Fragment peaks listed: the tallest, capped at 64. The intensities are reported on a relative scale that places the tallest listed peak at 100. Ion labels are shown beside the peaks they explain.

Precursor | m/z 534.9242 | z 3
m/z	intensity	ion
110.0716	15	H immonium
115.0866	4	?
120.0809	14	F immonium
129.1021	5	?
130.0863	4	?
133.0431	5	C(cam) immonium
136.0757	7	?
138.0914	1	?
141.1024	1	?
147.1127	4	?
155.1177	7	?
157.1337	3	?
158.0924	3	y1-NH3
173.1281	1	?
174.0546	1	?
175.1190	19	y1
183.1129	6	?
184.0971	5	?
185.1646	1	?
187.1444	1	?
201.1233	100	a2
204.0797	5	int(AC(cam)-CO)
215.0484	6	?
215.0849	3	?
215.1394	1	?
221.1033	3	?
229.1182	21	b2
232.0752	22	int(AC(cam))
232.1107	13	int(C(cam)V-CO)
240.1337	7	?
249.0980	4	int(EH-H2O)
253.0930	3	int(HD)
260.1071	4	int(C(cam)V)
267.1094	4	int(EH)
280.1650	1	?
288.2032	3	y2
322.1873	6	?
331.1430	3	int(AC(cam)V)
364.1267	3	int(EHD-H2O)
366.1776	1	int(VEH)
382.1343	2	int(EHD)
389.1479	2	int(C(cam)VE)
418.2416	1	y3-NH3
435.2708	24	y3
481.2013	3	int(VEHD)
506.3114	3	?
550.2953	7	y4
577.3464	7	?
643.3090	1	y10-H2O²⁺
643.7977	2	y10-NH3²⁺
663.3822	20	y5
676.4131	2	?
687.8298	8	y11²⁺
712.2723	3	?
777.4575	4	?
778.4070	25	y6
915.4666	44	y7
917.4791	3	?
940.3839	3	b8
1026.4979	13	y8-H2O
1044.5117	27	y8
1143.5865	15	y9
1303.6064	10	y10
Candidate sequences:
* N(deam)LAC(cam)VEHDLDFLR | confident, 98%
Molecular formula: C69H107N19O23S
Calculated monoisotopic mass: 1601.7508 Da
Precursor error: -0.0 ppm
Cleavages seen: 11 of 12
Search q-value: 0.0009
Residues the ladder does not order: N1-L2

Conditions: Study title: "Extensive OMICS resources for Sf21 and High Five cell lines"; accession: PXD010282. The study covers Spodoptera frugiperda and Trichoplusia ni. Conditions of this sample: strain: Sf21; material: cells; extract: tryptic peptides, high pH reversed-phase prefractionated; method: MaxQuant Andromeda peak list, HCD FTMS. Protease used: trypsin. Fragment peaks have been charge-reduced to 1+ wherever their charge could be determined.